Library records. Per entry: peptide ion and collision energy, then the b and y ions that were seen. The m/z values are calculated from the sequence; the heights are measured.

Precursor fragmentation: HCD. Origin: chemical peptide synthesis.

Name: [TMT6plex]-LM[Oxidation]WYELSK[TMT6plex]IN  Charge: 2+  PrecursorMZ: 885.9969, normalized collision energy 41
343.2543 : 100 "b(1)"
490.2897 : 20 "b(2)"
603.4027 : 21 "y(3)"
690.4348 : 29 "y(4)"
803.5188 : 25 "y(5)"
932.5614 : 17 "y(6)"
968.4749 : 15 "b(5)"
1095.6248 : 20 "y(7)"
1281.7041 : 12 "y(8)"

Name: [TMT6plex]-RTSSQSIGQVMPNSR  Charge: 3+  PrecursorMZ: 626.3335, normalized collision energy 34
175.1190 : 56 "y(1)"
193.6393 : 2 "b(1)(2+)"
237.1270 : 10 "y(4)(2+)"
244.1631 : 4 "b(2)(2+)"
302.6472 : 5 "y(5)(2+)"
395.2245 : 15 "b(5)(2+)"
438.7405 : 53 "b(6)(2+)"
473.2467 : 66 "y(4)"
495.2825 : 42 "b(7)(2+)"
523.7932 : 30 "b(8)(2+)"
587.8225 : 100 "b(9)(2+)"
604.2872 : 57 "y(5)"
637.3568 : 66 "b(10)(2+)"
661.3831 : 3 "b(4)"
702.8770 : 30 "b(11)(2+)"
703.3556 : 54 "y(6)"
789.4417 : 6 "b(5)"
808.4248 : 6 "b(13)(2+)"
831.4141 : 15 "y(7)"
876.4736 : 14 "b(6)"
888.4356 : 53 "y(8)"
989.5577 : 3 "b(7)"
1001.5197 : 6 "y(9)"
1046.5792 : 5 "b(8)"
1088.5518 : 6 "y(10)"
1174.6378 : 5 "b(9)"

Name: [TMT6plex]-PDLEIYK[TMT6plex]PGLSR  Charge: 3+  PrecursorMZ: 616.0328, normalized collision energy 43
175.1190 : 54 "y(1)"
262.1510 : 9 "y(2)"
265.1583 : 1 "y(5)(2+)"
375.2350 : 3 "y(3)"
432.2565 : 6 "y(4)"
442.2499 : 100 "b(2)"
443.7872 : 5 "y(6)(2+)"
525.3189 : 8 "y(7)(2+)"
529.3093 : 56 "y(5)"
555.3340 : 25 "b(3)"
581.8609 : 10 "y(8)(2+)"
646.3822 : 5 "y(9)(2+)"
659.3946 : 18 "b(7)(2+)"
684.3766 : 39 "b(4)"
702.9243 : 15 "y(10)(2+)"
736.4317 : 6 "b(9)(2+)"
797.4606 : 14 "b(5)"
836.4897 : 6 "b(11)(2+)"
886.5671 : 6 "y(6)"
960.5240 : 6 "b(6)"
1049.6305 : 9 "y(7)"
1162.7146 : 7 "y(8)"
1291.7572 : 4 "y(9)"